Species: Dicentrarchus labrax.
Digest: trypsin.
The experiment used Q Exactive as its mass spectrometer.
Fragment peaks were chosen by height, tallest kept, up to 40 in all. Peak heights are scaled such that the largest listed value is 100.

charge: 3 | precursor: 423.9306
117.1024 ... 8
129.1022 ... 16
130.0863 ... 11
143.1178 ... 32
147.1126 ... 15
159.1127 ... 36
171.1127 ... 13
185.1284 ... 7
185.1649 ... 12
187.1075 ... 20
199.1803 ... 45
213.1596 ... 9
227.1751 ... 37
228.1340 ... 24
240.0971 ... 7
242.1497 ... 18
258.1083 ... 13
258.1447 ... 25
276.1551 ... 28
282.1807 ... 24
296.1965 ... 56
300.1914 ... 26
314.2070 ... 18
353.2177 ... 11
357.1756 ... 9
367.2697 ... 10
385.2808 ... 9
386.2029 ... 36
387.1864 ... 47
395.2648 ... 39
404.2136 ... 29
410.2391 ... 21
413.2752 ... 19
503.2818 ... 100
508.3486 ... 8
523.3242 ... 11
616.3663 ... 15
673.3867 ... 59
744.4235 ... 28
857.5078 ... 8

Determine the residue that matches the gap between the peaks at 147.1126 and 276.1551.
For a gap of 129.0425, the match is glutamate (E), with residue mass 129.0426.

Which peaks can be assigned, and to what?
- y(1), 147.1126
- y(2), 276.1551
- y(3), 404.2136
- y(4), 503.2818
- y(5), 616.3663
- y(6), 673.3867
- y(7), 744.4235
- y(8), 857.5078
- b(2), 227.1751
- b(3), 314.2070
- b(4), 413.2752
- y(1)-H2O, 129.1022
- y(1)-NH3, 130.0863
- y(2)-H2O, 258.1447
- y(3)-H2O, 386.2029
- y(3)-NH3, 387.1864
- b(3)-H2O, 296.1965
- b(4)-H2O, 395.2648
- b(5)-H2O, 508.3486
- a(2), 199.1803
- a(4), 385.2808
- int GL-CO, 143.1178
- int SV-CO, 159.1127
- int GL, 171.1127
- int LA, 185.1284
- int VL-CO, 185.1649
- int SV, 187.1075
- int VL, 213.1596
- int VQ, 228.1340
- int QE-H2O, 240.0971
- int LAG, 242.1497
- int QE, 258.1083
- int LSV-H2O, 282.1807
- int LSV, 300.1914
- int VQE, 357.1756

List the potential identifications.
LLSVLAGLVQEK - 99%

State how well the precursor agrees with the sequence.
m/z calculated: 423.9307. Resulting error: -0.3 ppm.

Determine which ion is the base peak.
The ion observed at m/z 503.2818 is y(4). It represents the last 4 residues (VQEK), charge 1+.

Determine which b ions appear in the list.
b2, b3 and b4.